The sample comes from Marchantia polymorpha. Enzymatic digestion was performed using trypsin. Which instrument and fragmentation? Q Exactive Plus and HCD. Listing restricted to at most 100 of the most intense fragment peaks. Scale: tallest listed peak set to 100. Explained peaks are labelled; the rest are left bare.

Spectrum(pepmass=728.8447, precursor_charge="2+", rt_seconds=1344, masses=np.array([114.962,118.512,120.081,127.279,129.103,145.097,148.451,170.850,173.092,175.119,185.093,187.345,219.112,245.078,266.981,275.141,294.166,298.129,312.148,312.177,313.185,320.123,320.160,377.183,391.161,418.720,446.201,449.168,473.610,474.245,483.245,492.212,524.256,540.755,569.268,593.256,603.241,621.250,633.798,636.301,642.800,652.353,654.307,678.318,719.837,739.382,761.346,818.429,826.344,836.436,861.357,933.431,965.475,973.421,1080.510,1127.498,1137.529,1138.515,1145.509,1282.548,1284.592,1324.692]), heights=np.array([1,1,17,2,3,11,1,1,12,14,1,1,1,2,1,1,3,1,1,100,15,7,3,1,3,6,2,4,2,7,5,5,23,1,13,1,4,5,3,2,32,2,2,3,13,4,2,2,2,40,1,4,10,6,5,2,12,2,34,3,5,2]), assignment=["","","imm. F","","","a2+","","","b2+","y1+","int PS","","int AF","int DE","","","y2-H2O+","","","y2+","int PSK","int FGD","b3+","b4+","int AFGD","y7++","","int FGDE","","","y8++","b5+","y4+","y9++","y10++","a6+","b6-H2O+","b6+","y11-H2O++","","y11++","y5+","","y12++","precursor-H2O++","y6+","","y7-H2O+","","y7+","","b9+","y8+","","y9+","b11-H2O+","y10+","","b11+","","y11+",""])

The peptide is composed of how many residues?
13 amino acid residues.

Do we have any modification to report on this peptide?
No modifications to list.

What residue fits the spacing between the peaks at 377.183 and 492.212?
A residue mass of 115.027, that of aspartate (D), matches the observed gap of 115.029.

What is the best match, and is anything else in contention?
  TAFGDEPSKPDHR 99%